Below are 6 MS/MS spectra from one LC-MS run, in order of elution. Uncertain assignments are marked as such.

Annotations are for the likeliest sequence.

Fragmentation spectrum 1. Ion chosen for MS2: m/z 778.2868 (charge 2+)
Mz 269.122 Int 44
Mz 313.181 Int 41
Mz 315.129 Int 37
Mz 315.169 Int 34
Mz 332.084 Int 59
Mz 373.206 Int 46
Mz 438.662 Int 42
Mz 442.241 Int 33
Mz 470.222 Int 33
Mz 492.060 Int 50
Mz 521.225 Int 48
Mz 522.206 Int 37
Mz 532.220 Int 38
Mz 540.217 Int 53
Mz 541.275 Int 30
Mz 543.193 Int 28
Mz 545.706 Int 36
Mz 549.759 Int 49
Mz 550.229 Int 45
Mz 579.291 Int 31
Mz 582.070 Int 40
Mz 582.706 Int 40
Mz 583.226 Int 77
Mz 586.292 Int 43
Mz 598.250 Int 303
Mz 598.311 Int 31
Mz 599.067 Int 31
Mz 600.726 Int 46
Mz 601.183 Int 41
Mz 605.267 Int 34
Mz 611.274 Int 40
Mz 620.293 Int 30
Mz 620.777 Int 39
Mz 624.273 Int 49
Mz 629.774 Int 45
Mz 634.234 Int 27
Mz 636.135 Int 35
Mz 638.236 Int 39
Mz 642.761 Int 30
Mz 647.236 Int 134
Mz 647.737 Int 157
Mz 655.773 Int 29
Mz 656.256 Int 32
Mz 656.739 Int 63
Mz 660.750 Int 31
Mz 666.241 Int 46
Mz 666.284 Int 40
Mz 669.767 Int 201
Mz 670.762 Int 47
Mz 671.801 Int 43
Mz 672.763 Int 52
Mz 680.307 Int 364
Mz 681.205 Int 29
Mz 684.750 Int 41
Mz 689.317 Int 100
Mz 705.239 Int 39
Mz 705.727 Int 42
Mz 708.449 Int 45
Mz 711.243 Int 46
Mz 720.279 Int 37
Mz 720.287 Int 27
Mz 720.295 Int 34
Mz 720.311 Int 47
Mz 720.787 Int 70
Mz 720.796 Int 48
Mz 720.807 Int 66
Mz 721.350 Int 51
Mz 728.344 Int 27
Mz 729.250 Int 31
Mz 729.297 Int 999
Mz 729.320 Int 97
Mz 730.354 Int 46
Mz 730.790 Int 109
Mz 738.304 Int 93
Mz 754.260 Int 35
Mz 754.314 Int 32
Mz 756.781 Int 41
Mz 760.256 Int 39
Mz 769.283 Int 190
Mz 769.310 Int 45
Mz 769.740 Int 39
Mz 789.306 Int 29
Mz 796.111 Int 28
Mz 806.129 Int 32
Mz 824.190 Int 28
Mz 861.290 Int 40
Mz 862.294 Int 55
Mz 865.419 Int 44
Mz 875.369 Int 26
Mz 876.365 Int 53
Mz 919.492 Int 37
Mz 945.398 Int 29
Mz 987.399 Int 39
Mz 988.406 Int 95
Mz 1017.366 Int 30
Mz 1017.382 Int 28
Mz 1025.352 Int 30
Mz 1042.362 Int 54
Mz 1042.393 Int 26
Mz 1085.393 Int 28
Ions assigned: no assignments
ID: no confident match
Observed mass: 1554.559 Da

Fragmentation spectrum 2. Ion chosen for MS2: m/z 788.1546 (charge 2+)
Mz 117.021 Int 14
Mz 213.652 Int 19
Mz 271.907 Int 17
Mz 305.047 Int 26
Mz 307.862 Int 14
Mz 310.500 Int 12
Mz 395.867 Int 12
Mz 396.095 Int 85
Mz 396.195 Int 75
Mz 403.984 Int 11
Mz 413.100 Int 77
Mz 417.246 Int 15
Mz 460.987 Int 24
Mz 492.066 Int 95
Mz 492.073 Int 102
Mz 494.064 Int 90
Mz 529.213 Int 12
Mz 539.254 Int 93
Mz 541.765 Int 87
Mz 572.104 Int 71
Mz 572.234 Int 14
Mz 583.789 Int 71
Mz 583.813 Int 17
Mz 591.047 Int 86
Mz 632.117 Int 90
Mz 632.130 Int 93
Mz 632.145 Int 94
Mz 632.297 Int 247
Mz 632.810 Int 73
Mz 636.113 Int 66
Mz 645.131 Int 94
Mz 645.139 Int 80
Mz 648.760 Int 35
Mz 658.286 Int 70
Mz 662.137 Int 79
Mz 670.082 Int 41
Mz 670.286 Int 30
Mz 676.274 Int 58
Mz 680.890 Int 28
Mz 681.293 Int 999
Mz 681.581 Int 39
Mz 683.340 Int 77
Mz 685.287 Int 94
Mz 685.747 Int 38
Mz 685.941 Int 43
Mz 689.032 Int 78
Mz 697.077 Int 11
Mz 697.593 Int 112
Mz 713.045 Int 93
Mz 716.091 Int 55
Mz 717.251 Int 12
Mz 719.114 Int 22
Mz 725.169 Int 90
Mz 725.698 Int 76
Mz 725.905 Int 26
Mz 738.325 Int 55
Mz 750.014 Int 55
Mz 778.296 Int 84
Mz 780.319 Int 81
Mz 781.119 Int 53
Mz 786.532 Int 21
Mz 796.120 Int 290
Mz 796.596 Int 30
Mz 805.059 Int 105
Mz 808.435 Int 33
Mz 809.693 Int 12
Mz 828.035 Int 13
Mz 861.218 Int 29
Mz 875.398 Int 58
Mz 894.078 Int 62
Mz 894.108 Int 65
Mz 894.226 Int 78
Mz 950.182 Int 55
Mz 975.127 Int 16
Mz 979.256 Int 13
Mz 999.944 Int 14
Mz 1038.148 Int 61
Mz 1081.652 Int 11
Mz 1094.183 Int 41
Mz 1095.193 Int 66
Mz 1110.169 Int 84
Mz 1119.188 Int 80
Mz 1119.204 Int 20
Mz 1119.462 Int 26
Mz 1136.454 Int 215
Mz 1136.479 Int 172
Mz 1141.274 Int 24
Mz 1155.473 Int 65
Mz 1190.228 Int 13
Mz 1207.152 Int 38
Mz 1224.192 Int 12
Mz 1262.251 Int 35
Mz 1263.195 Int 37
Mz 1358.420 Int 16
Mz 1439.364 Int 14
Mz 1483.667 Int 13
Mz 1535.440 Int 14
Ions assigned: no assignments
ID: no peptide assigned
Observed mass: 1574.295 Da

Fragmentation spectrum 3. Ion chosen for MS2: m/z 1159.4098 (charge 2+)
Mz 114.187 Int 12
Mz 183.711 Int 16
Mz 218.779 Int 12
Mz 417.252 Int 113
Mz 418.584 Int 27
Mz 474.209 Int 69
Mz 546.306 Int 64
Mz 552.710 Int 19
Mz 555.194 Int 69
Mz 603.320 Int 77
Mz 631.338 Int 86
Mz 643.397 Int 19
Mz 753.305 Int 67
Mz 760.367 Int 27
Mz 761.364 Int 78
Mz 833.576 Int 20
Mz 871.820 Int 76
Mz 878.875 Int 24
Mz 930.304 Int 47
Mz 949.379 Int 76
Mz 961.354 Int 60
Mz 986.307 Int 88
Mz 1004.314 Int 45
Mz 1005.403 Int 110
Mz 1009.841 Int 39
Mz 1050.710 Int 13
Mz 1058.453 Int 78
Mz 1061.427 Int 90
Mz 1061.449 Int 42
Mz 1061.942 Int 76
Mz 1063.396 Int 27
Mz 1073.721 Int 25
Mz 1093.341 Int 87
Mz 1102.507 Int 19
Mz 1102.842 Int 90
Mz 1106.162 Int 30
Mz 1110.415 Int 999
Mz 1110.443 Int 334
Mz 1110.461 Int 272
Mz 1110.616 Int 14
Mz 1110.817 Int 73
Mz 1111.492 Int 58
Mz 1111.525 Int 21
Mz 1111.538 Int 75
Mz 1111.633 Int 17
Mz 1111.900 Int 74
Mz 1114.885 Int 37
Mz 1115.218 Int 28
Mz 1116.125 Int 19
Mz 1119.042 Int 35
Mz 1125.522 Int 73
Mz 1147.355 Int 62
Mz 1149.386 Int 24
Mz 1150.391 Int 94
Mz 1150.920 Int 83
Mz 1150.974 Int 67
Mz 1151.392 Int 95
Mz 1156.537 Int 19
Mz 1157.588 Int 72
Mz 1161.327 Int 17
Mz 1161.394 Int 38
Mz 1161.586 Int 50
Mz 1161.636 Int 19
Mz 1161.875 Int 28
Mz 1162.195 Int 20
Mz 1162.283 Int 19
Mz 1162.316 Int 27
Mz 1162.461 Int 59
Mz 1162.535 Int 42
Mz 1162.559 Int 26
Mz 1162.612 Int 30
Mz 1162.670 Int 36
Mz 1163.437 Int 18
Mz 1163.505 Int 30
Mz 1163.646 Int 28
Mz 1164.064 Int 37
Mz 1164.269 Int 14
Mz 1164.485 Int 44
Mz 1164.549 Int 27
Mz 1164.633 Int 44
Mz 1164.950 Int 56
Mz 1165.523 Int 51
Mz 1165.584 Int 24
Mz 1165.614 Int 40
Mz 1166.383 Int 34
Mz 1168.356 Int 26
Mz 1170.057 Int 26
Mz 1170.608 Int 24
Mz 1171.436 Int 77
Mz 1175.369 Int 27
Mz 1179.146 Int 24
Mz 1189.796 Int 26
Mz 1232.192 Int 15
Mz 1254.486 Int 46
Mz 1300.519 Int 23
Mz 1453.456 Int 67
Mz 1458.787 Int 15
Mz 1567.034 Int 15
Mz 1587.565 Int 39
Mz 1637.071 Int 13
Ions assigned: no assignments
ID: not identified
Observed mass: 2316.805 Da

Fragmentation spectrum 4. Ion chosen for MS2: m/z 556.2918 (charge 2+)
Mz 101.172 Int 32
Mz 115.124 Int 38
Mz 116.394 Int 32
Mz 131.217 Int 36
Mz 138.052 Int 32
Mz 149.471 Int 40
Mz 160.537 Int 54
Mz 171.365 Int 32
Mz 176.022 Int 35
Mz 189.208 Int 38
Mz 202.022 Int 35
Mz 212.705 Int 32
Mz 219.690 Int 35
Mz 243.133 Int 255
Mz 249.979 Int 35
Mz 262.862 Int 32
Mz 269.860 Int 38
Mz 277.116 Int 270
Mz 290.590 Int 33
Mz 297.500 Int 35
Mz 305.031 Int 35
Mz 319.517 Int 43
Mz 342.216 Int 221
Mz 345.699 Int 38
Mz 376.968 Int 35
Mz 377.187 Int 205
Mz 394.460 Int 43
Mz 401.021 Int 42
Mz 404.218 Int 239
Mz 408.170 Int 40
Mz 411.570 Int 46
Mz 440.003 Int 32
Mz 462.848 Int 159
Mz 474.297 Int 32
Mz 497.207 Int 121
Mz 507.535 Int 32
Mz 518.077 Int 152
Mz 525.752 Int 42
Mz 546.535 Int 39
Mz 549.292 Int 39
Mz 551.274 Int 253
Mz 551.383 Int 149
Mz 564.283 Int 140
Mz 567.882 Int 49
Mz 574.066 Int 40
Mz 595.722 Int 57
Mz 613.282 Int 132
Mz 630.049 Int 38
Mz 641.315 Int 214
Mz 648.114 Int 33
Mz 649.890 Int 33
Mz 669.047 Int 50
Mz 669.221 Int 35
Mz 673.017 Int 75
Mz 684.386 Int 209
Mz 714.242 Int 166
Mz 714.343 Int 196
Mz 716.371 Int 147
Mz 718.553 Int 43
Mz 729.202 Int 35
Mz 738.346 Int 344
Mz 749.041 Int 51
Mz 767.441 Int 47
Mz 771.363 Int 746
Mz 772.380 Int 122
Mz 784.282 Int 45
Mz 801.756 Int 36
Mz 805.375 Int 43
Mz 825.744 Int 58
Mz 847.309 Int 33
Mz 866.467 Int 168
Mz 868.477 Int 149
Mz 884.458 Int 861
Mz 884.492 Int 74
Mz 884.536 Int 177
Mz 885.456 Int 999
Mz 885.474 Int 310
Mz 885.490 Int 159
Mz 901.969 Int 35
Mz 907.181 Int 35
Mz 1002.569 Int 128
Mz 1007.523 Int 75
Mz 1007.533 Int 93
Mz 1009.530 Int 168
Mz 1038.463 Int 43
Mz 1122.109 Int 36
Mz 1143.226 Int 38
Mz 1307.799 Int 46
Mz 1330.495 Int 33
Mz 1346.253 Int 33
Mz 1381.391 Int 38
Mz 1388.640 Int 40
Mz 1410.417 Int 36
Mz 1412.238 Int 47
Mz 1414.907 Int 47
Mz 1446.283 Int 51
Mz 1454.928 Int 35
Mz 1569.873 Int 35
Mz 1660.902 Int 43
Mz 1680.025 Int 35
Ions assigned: 404.22 y3, 551.27 y4, 714.34 y5, 771.36 y6, 884.46 y7, 377.19 y6-H2O^2
ID: NIIGYFEQK, 0.60 or none of these, 0.40
Observed mass: 1110.569 Da

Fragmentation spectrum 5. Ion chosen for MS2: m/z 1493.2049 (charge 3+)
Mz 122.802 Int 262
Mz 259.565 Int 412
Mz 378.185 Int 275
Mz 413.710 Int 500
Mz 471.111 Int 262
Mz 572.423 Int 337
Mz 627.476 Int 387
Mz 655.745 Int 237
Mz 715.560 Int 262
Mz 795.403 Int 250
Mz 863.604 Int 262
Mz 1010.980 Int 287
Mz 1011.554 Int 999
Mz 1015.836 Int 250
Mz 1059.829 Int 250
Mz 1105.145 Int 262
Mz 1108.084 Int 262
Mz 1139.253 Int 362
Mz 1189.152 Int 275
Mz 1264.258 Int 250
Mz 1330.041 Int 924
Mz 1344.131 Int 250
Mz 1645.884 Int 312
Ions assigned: no assignments
ID: no confident match
Observed mass: 4476.593 Da

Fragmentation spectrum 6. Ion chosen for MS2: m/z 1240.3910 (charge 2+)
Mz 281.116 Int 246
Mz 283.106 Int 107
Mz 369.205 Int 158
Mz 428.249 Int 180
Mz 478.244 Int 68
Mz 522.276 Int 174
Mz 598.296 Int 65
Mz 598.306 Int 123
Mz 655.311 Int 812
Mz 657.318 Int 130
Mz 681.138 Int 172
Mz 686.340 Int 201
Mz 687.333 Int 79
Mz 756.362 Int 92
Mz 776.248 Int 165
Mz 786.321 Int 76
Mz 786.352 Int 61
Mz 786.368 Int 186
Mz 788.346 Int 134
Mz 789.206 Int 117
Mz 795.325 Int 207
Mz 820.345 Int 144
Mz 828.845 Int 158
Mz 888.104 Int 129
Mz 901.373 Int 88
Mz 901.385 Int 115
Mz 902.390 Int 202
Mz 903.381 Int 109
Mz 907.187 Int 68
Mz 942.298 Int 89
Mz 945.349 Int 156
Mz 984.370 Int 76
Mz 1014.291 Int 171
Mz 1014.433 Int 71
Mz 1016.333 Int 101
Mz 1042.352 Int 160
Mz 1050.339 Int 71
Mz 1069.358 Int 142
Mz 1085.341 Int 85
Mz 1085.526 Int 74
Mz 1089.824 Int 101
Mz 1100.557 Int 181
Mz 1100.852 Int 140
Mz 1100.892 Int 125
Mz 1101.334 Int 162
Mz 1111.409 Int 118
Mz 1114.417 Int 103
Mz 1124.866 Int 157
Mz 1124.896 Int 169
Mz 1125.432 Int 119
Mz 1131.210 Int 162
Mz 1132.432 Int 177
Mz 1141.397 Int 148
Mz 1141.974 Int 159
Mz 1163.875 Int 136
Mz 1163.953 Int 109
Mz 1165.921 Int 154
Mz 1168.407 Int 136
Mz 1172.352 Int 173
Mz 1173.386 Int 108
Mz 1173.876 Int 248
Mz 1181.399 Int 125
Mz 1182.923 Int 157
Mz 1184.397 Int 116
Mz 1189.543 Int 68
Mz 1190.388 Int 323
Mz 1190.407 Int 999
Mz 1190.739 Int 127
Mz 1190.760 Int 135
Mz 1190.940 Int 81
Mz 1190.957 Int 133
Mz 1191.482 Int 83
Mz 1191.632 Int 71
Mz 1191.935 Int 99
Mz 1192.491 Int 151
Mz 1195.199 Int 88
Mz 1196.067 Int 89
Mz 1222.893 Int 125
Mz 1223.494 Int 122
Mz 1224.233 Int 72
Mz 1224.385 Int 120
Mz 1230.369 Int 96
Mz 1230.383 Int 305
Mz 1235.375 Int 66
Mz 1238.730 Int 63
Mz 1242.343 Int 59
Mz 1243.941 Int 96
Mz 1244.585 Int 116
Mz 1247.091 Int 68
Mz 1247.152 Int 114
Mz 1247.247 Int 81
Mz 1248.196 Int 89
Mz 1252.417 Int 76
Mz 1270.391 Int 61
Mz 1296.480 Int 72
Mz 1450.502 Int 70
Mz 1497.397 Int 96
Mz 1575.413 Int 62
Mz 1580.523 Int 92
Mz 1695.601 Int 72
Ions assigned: no assignments
ID: no reliable match
Observed mass: 2478.767 Da

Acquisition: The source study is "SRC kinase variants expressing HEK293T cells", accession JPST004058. The sample was sourced from Homo sapiens. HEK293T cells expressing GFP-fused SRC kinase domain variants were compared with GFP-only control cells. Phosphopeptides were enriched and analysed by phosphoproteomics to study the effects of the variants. The sample: strain: HEK293T; material: cell lysate; extract: TiO2 phosphopeptide enrichment. Cleavage enzyme: trypsin.